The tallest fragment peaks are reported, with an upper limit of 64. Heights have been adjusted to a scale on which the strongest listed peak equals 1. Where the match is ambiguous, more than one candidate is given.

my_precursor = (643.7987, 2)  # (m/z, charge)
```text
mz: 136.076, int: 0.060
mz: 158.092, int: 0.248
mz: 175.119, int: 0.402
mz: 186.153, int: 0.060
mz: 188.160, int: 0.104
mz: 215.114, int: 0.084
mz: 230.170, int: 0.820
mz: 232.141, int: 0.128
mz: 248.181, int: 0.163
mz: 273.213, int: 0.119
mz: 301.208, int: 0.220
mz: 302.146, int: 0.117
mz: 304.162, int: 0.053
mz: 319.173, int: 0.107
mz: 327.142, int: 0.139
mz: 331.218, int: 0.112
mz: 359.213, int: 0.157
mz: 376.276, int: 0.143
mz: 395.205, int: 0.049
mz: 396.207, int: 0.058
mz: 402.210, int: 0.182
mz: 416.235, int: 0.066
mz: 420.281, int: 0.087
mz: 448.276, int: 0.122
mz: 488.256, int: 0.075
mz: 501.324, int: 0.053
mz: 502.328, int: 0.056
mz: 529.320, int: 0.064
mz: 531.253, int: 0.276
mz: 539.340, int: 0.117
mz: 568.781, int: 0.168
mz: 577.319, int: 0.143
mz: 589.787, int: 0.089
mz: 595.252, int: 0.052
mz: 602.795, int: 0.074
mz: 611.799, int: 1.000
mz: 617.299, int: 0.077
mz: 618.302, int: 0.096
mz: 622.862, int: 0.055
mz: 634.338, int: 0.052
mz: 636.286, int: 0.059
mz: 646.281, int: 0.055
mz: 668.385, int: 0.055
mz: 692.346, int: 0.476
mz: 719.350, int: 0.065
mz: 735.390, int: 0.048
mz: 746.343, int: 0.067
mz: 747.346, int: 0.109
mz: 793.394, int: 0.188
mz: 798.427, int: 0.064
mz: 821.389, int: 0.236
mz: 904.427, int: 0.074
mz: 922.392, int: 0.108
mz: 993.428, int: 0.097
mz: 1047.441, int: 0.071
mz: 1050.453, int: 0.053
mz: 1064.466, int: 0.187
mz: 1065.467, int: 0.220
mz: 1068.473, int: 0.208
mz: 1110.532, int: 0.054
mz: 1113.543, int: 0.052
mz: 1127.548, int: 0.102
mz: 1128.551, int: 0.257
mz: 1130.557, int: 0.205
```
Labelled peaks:
y1-NH3	158.092
y1	175.119
y2-NH3	215.114
intact tag	230.170
y2	232.141
a1	273.213
b1	301.208
y3-NH3	302.146
y3	319.173
y4-CH4SO	402.210
a2	420.281
b2	448.276
y5-CH4SO	531.253
b3	577.319
y5	595.252
precursor-CH4SO 2+	611.799
y6-CH4SO	646.281
b4	692.346
a5	793.394
b5	821.389
b6-CH4SO	904.427
y8-CH4SO	922.392
Best match: [+229.1629]-AFEDEM[+15.9949]SGR
Confidence: 99%
Elemental formula: C50[13C]4H84N13[15N]O20S
Theoretical neutral mass: 1285.5812 Da
Error: +1.3 ppm
Share of listed intensity explained: 56%
Bonds covered: 8 of 8
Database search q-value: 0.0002
Protein: Spectrin beta chain, non-erythrocytic 1 (Sptbn1, Q62261)
Observed mass: 1285.583 Da
Order taken from the database: none

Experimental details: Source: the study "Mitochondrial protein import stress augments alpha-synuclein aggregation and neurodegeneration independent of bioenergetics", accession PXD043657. The material is from Mus musculus. Sample conditions: material: spinal cord, Triton X-100 insoluble fraction; extract: 0.5% Triton X-100 insoluble fraction. Proteins were digested with trypsin. The peptides were measured on Orbitrap Fusion Lumos.